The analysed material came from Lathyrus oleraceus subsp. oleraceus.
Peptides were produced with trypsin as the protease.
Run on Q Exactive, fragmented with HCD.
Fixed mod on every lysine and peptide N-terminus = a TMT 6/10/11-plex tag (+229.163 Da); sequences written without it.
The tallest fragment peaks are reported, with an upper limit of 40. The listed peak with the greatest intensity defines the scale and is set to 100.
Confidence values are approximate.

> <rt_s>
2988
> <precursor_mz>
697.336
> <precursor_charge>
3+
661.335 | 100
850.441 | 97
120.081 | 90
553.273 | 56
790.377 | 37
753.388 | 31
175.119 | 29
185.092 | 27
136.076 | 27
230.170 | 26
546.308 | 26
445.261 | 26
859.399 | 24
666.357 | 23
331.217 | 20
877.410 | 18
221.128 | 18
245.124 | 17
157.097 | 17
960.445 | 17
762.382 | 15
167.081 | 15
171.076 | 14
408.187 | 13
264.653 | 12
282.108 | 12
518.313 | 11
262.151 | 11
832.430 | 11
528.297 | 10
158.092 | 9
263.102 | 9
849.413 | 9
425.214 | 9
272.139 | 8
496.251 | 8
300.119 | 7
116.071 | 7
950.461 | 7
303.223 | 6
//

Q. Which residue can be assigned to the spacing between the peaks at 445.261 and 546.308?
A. Taking the difference yields 101.047, in agreement with threonine (T), residue mass 101.048.

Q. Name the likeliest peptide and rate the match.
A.
#1 TNTDESTFDPSIGAYSR, probability 99%

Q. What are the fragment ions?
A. immonium F at 120.081 | immonium Y at 136.076 | int. PS-CO at 157.097 | y1-NH3 at 158.092 | int. PS-H2O at 167.081 | y1 at 175.119 | int. PS at 185.092 | whole tag at 230.170 | y2-NH3 at 245.124 | y2 at 262.151 | int. FD at 263.102 | int. DPS-H2O at 282.108 | int. DPS at 300.119 | a1 at 303.223 | b1 at 331.217 | y3-NH3 at 408.187 | y3 at 425.214 | b2 at 445.261 | y4 at 496.251 | a3 at 518.313 | b3-H2O at 528.297 | b3 at 546.308 | y5 at 553.273 | b4 at 661.335 | y6 at 666.357 | y7 at 753.388 | a5 at 762.382 | b5 at 790.377 | y8-H2O at 832.430 | a6 at 849.413 | y8 at 850.441 | b6-H2O at 859.399 | b6 at 877.410 | b7-H2O at 960.445

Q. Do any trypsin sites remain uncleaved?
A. No missed sites.

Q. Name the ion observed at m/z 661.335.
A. The peak at m/z 661.335 is assigned to b4, which represents the first 4 residues (TNTD), charge 1+.

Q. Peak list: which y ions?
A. y1, y2, y3, y4, y5, y6, y7 and y8.